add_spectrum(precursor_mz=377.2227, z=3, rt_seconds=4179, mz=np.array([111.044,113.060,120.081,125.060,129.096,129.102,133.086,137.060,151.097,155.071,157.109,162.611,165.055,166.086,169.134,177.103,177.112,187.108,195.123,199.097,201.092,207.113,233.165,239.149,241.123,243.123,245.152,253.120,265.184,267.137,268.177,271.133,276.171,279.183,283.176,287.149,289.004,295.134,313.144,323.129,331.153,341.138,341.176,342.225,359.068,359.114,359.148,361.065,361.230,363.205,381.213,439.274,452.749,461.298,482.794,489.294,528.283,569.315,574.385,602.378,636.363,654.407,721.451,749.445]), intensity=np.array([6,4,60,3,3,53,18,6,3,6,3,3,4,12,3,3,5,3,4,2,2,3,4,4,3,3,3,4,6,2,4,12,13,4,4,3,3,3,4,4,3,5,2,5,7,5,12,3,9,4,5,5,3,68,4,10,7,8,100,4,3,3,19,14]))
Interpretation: RKGFLFKSF
P(correct): 0.99
Elemental formula: C56H84N14O11; Precursor mass error: +1.7 ppm; Share of listed intensity explained: 55%; Bonds covered: 6 of 8; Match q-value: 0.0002; Source protein: Transcription elongation factor SPT5 (SUPT5H, O00267); Position in protein: 368-376; Protein's organism: Homo sapiens; Observed mass: 1128.646 Da; Order not shown by the fragments: R1-G3
Fragment assignments:
| m/z | ion |
|---|---|
| 120.081 | immonium F |
| 162.611 | b3-H2O++ |
| 166.086 | y1 |
| 245.152 | b4++ |
| 253.120 | y2 |
| 268.177 | b2-NH3 |
| 342.225 | b3 |
| 363.205 | y3-H2O |
| 381.213 | y3 |
| 439.274 | b7++ |
| 461.298 | a4 |
| 482.794 | b8++ |
| 489.294 | b4 |
| 528.283 | y4 |
| 574.385 | a5 |
| 602.378 | b5 |
| 721.451 | a6 |
| 749.445 | b6 |

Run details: Sample from Homo sapiens. Conditions of this sample: material: primary tumor tissue (colon); clinical group: colorectal adenocarcinoma; extract: HLA class I peptides (W6/32 immunoprecipitation). Enzyme field: none; sample not digested. Instrument used: Orbitrap Ascend.